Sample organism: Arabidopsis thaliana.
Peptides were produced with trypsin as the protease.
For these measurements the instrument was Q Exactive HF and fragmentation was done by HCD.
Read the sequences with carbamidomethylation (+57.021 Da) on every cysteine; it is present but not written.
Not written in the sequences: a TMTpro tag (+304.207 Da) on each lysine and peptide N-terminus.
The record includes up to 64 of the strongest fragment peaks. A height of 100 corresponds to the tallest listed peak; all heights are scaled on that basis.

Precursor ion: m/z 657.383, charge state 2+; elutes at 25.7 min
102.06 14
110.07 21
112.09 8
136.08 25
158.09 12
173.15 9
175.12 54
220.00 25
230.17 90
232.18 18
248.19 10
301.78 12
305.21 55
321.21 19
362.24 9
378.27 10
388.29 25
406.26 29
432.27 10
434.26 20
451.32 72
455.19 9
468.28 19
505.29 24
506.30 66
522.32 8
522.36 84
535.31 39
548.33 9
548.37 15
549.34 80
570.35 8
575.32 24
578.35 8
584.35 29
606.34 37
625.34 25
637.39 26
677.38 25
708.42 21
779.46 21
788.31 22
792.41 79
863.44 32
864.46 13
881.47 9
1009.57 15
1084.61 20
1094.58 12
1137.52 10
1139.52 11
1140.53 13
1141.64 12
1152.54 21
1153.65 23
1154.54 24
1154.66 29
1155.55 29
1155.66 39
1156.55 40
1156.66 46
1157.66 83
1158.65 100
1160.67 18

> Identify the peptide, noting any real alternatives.
TEAADAK (0.99)

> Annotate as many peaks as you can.
mz,ion
102.06,immonium E
305.21,whole tag
378.27,a1
406.26,b1
451.32,y1
522.36,y2
535.31,b2
578.35,a3
606.34,b3
637.39,y3
677.38,b4
708.42,y4
779.46,y5
792.41,b5
863.44,b6

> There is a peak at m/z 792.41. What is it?
Peak at m/z 792.41, assigned b5: the first 5 residues (TEAAD), charge 1+.

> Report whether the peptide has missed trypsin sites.
Zero missed sites.

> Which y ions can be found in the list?
y1, y2, y3, y4 and y5.

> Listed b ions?
b1, b2, b3, b4, b5 and b6.